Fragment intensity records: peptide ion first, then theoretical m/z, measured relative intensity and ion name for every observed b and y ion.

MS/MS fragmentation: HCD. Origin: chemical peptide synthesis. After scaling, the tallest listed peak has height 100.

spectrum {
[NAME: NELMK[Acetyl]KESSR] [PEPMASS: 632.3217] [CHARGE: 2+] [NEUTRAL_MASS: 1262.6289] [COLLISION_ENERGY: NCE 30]
mass/charge & I(rel) & Annotation \\
175.119 & 13 & y1 \\
244.093 & 71 & b2 \\
349.183 & 33 & y3 \\
357.177 & 56 & b3 \\
454.237 & 12 & y7^2+ \\
478.226 & 30 & y4 \\
510.779 & 77 & y8^2+ \\
575.300 & 14 & y9^2+ \\
606.321 & 49 & y5 \\
776.426 & 59 & y6 \\
907.467 & 100 & y7 \\
1020.551 & 56 & y8 \\
}

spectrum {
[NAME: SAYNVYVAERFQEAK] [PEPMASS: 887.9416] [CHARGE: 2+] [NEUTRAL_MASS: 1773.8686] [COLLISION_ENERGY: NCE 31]
mass/charge & I(rel) & Annotation \\
147.113 & 13 & y1 \\
159.076 & 6 & b2 \\
218.150 & 25 & y2 \\
322.140 & 17 & b3 \\
347.193 & 7 & y3 \\
436.183 & 34 & b4 \\
475.251 & 3 & y4 \\
535.251 & 29 & b5 \\
620.820 & 9 & y10^2+ \\
622.320 & 6 & y5 \\
670.354 & 14 & y11^2+ \\
698.314 & 7 & b6 \\
727.375 & 22 & y12^2+ \\
778.421 & 14 & y6 \\
779.370 & 6 & b13^2+ \\
797.383 & 7 & b7 \\
808.907 & 36 & y13^2+ \\
814.889 & 1 & b14^2+ \\
844.426 & 5 & y14^2+ \\
868.420 & 3 & b8 \\
907.463 & 17 & y7 \\
978.500 & 51 & y8 \\
1077.569 & 51 & y9 \\
1153.564 & 6 & b10 \\
1240.632 & 100 & y10 \\
1300.632 & 4 & b11 \\
1339.700 & 19 & y11 \\
1428.691 & 7 & b12 \\
1453.743 & 12 & y12 \\
1557.733 & 17 & b13 \\
1616.807 & 2 & y13 \\
1628.770 & 7 & b14 \\
}

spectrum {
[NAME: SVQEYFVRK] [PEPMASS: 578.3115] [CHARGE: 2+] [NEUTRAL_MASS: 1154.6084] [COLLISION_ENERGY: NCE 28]
mass/charge & I(rel) & Annotation \\
147.113 & 4 & y1 \\
187.108 & 38 & b2 \\
303.214 & 14 & y2 \\
315.166 & 23 & b3 \\
356.711 & 3 & y5^2+ \\
402.282 & 12 & y3 \\
444.209 & 15 & b4 \\
485.261 & 79 & y7^2+ \\
505.259 & 1 & b8^2+ \\
534.795 & 17 & y8^2+ \\
549.351 & 36 & y4 \\
607.272 & 3 & b5 \\
712.414 & 64 & y5 \\
754.341 & 2 & b6 \\
841.457 & 84 & y6 \\
969.515 & 100 & y7 \\
1009.510 & 4 & b8 \\
}

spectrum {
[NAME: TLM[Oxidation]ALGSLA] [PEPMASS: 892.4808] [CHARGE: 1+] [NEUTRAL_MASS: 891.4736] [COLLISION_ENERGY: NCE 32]
mass/charge & I(rel) & Annotation \\
203.139 & 4 & y2 \\
215.139 & 9 & b2 \\
290.171 & 2 & y3 \\
347.193 & 2 & y4 \\
362.174 & 65 & b3 \\
433.212 & 100 & b4 \\
460.277 & 5 & y5 \\
531.314 & 3 & y6 \\
546.296 & 23 & b5 \\
603.317 & 8 & b6 \\
678.349 & 2 & y7 \\
690.349 & 9 & b7 \\
}

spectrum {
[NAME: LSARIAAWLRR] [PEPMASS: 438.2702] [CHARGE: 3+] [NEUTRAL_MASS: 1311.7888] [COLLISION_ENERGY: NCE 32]
mass/charge & I(rel) & Annotation \\
175.119 & 100 & y1 \\
201.123 & 24 & b2 \\
222.656 & 5 & y3^2+ \\
271.176 & 5 & b5^2+ \\
315.695 & 8 & y4^2+ \\
331.220 & 8 & y2 \\
351.214 & 8 & y5^2+ \\
386.732 & 8 & y6^2+ \\
428.262 & 22 & b4 \\
443.275 & 22 & y7^2+ \\
444.304 & 11 & y3 \\
556.844 & 8 & y9^2+ \\
569.846 & 30 & b10^2+ \\
600.360 & 38 & y10^2+ \\
612.383 & 14 & b6 \\
630.383 & 8 & y4 \\
683.420 & 24 & b7 \\
701.421 & 5 & y5 \\
869.499 & 11 & b8 \\
}

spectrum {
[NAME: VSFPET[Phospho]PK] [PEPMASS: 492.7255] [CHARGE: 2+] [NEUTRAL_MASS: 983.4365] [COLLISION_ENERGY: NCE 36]
mass/charge & I(rel) & Annotation \\
147.113 & 13 & y1 \\
187.108 & 26 & b2 \\
244.166 & 60 & y2 \\
326.141 & 30 & y5^2+ \\
425.180 & 5 & y3 \\
554.222 & 6 & y4 \\
651.275 & 100 & y5 \\
798.343 & 15 & y6 \\
885.375 & 24 & y7 \\
}

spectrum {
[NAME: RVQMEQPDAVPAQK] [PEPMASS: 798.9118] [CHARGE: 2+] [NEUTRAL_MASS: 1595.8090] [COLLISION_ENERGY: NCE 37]
mass/charge & I(rel) & Annotation \\
147.113 & 12 & y1 \\
275.171 & 21 & y2 \\
346.208 & 16 & y3 \\
384.235 & 3 & b3 \\
443.261 & 100 & y4 \\
492.732 & 2 & b8^2+ \\
515.276 & 7 & b4 \\
528.251 & 3 & b9^2+ \\
542.330 & 3 & y5 \\
613.367 & 2 & y6 \\
644.318 & 19 & b5 \\
772.377 & 42 & b6 \\
984.457 & 66 & b8 \\
1055.494 & 49 & b9 \\
1154.562 & 57 & b10 \\
1322.652 & 7 & b12 \\
}

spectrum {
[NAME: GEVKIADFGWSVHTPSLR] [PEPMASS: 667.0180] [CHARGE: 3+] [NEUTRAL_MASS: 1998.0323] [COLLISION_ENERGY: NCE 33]
mass/charge & I(rel) & Annotation \\
175.119 & 27 & y1 \\
187.071 & 39 & b2 \\
286.140 & 13 & b3 \\
288.203 & 3 & y2 \\
355.701 & 31 & y6^2+ \\
375.235 & 3 & y3 \\
405.235 & 4 & y7^2+ \\
414.235 & 7 & b4 \\
448.751 & 10 & y8^2+ \\
472.288 & 100 & y4 \\
527.319 & 26 & b5 \\
541.791 & 10 & y9^2+ \\
552.280 & 3 & b10^2+ \\
570.301 & 14 & y10^2+ \\
573.336 & 70 & y5 \\
595.796 & 2 & b11^2+ \\
598.356 & 7 & b6 \\
643.836 & 31 & y11^2+ \\
701.349 & 13 & y12^2+ \\
710.394 & 97 & y6 \\
713.383 & 11 & b7 \\
713.859 & 3 & b13^2+ \\
736.868 & 43 & y13^2+ \\
764.383 & 3 & b14^2+ \\
793.410 & 36 & y14^2+ \\
809.463 & 25 & y7 \\
857.457 & 23 & y15^2+ \\
860.451 & 5 & b8 \\
896.495 & 52 & y8 \\
917.473 & 12 & b9 \\
1082.574 & 10 & y9 \\
1103.552 & 6 & b10 \\
1139.596 & 18 & y10 \\
1190.584 & 4 & b11 \\
1286.664 & 4 & y11 \\
1289.652 & 3 & b12 \\
1401.691 & 3 & y12 \\
1472.728 & 3 & y13 \\
}

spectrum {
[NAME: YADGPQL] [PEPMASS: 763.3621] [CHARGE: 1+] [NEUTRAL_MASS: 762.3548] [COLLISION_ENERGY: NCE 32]
mass/charge & I(rel) & Annotation \\
235.108 & 10 & b2 \\
260.160 & 11 & y2 \\
350.135 & 8 & b3 \\
357.213 & 100 & y3 \\
407.156 & 11 & b4 \\
414.235 & 25 & y4 \\
504.209 & 5 & b5 \\
529.262 & 12 & y5 \\
600.299 & 6 & y6 \\
632.267 & 12 & b6 \\
}

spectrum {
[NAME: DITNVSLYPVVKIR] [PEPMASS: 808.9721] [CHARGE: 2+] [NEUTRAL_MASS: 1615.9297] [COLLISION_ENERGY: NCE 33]
mass/charge & I(rel) & Annotation \\
175.119 & 14 & y1 \\
229.118 & 51 & b2 \\
288.203 & 7 & y2 \\
330.166 & 21 & b3 \\
416.298 & 13 & y3 \\
437.779 & 3 & y7^2+ \\
444.209 & 25 & b4 \\
515.366 & 5 & y4 \\
537.837 & 4 & y9^2+ \\
543.277 & 25 & b5 \\
587.371 & 3 & y10^2+ \\
614.435 & 3 & y5 \\
630.309 & 5 & b6 \\
694.917 & 7 & y12^2+ \\
711.488 & 84 & y6 \\
743.393 & 1 & b7 \\
874.551 & 53 & y7 \\
906.457 & 2 & b8 \\
987.635 & 27 & y8 \\
1003.509 & 2 & b9 \\
1074.667 & 100 & y9 \\
1173.735 & 16 & y10 \\
1287.778 & 10 & y11 \\
1388.826 & 5 & y12 \\
}

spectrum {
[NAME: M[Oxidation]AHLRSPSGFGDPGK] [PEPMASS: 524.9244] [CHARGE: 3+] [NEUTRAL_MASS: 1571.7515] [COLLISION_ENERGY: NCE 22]
mass/charge & I(rel) & Annotation \\
147.113 & 2 & y1 \\
204.134 & 1 & y2 \\
219.080 & 1 & b2 \\
301.187 & 57 & y3 \\
550.769 & 1 & b10^2+ \\
609.317 & 2 & y12^2+ \\
636.793 & 100 & b12^2+ \\
677.847 & 3 & y13^2+ \\
713.830 & 2 & b14^2+ \\
}